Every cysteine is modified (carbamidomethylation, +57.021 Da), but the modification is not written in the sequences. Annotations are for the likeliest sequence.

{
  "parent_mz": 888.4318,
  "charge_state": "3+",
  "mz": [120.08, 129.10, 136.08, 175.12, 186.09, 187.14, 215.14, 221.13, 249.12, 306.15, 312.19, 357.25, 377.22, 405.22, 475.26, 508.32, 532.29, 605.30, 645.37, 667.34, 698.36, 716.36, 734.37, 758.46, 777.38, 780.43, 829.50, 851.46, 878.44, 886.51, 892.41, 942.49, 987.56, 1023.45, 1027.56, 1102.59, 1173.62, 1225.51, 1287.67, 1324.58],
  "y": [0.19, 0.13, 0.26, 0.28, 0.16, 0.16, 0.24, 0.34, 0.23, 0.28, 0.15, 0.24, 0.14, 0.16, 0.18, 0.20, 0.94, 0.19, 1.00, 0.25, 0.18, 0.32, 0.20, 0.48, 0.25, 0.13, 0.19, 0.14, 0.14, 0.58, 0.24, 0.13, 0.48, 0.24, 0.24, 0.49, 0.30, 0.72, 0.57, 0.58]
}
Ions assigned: {"175.12": "y1+", "215.14": "a2+", "605.30": "y5+", "777.38": "y7+", "892.41": "y8+", "942.49": "b9+", "1023.45": "y9+", "1225.51": "y11+", "1324.58": "y12+"}
Proposed sequence: ELGITLEDALNAVVN[Deamidated]SMDTASQTNR
Assignment confidence: tentative, 40%
Observed mass: 2662.274 Da

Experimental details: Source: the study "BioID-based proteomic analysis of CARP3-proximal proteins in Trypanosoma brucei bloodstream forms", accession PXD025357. Biological source: Trypanosoma brucei. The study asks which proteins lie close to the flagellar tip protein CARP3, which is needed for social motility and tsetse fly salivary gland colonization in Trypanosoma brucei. Sample conditions: material: cells; time: bloodstream form. The proteins underwent trypsin digestion. Data acquired on Q Exactive. Fragment peaks have been charge-reduced to 1+ wherever their charge could be determined.